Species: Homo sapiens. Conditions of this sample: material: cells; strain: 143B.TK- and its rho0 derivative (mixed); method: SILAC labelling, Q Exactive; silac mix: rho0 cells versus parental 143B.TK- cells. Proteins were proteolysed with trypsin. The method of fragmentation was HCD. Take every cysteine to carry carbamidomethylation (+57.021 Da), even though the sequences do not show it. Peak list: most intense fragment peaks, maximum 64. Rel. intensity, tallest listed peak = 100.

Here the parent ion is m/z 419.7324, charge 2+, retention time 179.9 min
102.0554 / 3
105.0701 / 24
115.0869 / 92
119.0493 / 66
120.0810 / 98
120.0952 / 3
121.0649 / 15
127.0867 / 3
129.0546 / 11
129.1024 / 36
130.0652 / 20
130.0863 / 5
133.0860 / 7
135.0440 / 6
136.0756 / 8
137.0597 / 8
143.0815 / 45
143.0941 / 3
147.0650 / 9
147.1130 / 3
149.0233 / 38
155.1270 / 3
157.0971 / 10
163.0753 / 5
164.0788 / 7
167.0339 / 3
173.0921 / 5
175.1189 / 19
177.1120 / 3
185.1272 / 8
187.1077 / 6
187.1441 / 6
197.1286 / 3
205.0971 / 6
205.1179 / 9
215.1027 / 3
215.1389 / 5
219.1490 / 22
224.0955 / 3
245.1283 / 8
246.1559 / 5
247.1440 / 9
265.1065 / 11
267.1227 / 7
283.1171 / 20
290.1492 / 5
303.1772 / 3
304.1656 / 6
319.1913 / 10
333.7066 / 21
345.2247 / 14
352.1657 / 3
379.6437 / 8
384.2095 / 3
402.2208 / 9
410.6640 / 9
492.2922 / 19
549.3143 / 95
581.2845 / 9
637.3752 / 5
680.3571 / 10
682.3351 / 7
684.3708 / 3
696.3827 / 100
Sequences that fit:
- [+43.0058]-VFGFVAR	high
Modified residues: carbamylation on the N-terminus
Calculated monoisotopic mass: 837.4497 Da
Precursor mass error: +0.6 ppm
Bond coverage: 6 of 6
Organism: Homo sapiens
Peak identities:
696.3827 y6
120.0810 F immonium
549.3143 y5
115.0869 a1
143.0815 b1
219.1490 internal FV-CO
175.1189 y1
492.2922 y4
345.2247 y3
247.1440 internal FV
205.0971 internal FG
304.1656 internal GFV
246.1559 y2
290.1492 b2
352.1657 internal FGF